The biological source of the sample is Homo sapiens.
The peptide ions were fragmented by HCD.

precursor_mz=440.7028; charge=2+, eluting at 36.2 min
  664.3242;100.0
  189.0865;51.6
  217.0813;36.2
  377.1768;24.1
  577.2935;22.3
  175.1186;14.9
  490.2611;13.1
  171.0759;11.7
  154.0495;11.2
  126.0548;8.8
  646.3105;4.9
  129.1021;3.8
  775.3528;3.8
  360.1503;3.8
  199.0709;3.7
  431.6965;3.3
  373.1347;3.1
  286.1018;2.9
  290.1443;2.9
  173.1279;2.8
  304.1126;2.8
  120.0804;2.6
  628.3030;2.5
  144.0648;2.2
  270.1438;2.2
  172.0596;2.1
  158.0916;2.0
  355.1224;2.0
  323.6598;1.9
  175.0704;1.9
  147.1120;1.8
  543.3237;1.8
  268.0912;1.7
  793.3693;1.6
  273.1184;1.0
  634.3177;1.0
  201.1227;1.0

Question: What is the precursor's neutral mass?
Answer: The m/z less the proton mass (1.00728), all multiplied by 2, is 879.391 Da.

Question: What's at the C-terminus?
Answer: Arginine [R].

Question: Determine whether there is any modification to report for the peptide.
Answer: The answer is no.

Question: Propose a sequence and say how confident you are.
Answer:
* SESSISDR | 99%

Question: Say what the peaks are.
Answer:
* 158.0916 = y1-NH3
* 173.1279 = SI-CO internal
* 175.0704 = SS internal
* 175.1186 = y1
* 189.0865 = a2
* 199.0709 = b2-H2O
* 201.1227 = SI internal
* 217.0813 = b2
* 273.1184 = y2-NH3
* 286.1018 = b3-H2O
* 290.1443 = y2
* 304.1126 = b3
* 323.6598 = y6-H2O^2+
* 360.1503 = y3-NH3
* 373.1347 = b4-H2O
* 377.1768 = y3
* 431.6965 = prec-H2O^2+
* 490.2611 = y4
* 577.2935 = y5
* 646.3105 = y6-H2O
* 664.3242 = y6
* 775.3528 = y7-H2O
* 793.3693 = y7